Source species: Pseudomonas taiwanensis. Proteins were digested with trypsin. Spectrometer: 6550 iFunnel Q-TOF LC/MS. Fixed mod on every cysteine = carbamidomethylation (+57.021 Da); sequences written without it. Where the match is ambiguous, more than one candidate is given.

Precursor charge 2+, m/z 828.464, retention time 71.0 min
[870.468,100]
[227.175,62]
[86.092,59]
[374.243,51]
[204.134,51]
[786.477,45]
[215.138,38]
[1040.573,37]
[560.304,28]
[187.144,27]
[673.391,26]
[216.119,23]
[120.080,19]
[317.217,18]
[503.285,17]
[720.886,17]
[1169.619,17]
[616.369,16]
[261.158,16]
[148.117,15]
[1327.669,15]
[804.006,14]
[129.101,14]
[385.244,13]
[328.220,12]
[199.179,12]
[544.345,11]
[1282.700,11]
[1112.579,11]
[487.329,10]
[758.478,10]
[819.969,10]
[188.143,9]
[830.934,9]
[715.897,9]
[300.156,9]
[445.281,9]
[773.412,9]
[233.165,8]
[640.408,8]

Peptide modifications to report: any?
No modification to report.

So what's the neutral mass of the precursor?
1654.913 Da, where the mass equals 2 times (m/z − 1.00728).

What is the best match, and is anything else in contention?
ILFLEGIPNVQDLGK
Match confidence: almost certain

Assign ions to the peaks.
  204.13 y2
  317.22 y3
  560.30 y5
  773.41 y7
  870.47 y8
  1040.57 y10
  1169.62 y11
  1282.70 y12
  227.18 b2
  374.24 b3
  487.33 b4
  616.37 b5
  673.39 b6
  786.48 b7
  129.10 y1-H2O
  199.18 a2
  758.48 a7
  233.17 internal LF-CO
  261.16 internal LF
  300.16 internal LEG
  503.29 internal LFLE
  120.08 imm. F

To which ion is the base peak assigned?
The ion at m/z 870.468 is y8, corresponding to the last 8 residues (PNVQDLGK), charge 1+.

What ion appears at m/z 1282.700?
It is y12 at m/z 1282.700: the last 12 residues (LEGIPNVQDLGK), charge 1+.

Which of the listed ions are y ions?
y2, y3, y5, y7, y8, y10, y11 and y12.

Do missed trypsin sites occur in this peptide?
Missed sites: 0.